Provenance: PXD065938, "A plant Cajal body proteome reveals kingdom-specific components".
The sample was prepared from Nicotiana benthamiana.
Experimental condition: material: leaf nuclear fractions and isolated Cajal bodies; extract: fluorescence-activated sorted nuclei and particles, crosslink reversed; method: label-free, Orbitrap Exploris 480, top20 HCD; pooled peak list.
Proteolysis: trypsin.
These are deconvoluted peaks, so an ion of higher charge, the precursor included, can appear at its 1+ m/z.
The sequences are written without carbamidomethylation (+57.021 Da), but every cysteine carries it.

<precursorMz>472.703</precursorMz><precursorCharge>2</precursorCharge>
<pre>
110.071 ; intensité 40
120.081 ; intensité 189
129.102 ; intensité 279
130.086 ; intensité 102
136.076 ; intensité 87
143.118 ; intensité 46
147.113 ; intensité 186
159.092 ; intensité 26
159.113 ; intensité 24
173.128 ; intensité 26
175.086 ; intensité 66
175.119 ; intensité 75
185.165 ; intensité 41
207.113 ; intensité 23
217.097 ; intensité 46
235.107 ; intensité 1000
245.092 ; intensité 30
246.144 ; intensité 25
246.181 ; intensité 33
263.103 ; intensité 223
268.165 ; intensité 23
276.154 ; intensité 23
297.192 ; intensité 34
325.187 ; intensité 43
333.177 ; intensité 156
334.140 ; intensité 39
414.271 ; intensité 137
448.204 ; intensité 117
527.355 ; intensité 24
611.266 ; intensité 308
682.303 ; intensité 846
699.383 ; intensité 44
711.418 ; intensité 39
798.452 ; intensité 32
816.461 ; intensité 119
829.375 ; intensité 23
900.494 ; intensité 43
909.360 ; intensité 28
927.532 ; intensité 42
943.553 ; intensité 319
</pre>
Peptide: DFAYDGEK, 99%
Modifications: none; Formula: C42H57N9O16; Theoretical neutral mass: 943.3923 Da; Intensity explained: 72%; Bonds covered: 7 of 7; Neutral mass: 943.391 Da; Stretches of unproven order: none
Ion assignments:
| m/z | ion |
|---|---|
| 147.113 | y1 |
| 276.154 | y2 |
| 333.177 | y3 |
| 448.204 | y4 |
| 611.266 | y5 |
| 682.303 | y6 |
| 829.375 | y7 |
| 263.103 | b2 |
| 334.140 | b3 |
| 129.102 | y1-H2O |
| 130.086 | y1-NH3 |
| 245.092 | b2-H2O |
| 235.107 | a2 |
| 120.081 | Imm-F |
| 136.076 | Imm-Y |